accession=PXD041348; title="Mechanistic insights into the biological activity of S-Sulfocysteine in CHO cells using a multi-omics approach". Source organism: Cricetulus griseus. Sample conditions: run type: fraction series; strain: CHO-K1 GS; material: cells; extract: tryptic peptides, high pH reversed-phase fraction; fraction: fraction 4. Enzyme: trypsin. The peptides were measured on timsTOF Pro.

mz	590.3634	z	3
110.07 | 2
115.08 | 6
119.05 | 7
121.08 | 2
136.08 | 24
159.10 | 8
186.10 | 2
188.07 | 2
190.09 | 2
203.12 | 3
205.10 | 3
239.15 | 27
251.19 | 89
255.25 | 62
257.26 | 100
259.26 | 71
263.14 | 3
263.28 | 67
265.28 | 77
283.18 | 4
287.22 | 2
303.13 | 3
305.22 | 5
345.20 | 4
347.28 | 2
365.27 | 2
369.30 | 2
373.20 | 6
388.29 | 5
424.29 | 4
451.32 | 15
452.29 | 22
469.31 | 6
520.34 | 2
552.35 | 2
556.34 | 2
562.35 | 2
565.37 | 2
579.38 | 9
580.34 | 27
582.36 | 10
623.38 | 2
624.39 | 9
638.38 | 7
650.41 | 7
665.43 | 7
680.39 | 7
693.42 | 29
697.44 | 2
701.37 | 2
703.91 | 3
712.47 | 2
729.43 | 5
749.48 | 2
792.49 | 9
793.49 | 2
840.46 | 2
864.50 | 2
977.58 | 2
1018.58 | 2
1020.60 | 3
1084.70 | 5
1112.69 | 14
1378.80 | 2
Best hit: (tmtpro)-FQLVLDVAQK(tmtpro)
Match probability: 90%
Modifications: a TMTpro tag on the N-terminus and a TMTpro tag on K10 | Molecular formula: C70[13C]14H139N15[15N]4O21 | Theoretical neutral mass: 1768.0744 Da | Precursor mass error: -3.4 ppm | Matched intensity: 14% | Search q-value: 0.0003 | From protein: GRAM domain containing 4 (Gramd4, A0A8C2LCB4) | Residues whose order the peaks leave open: F1-Q2
Fragment matches: y(1)+ 451.32, a(2)+ 552.35, y(2)-NH3+ 562.35, y(2)+ 579.38, b(2)+ 580.34, y(3)+ 650.41, a(3)+ 665.43, b(3)+ 693.42, y(4)+ 749.48, b(4)+ 792.49, y(5)+ 864.50, b(6)+ 1020.60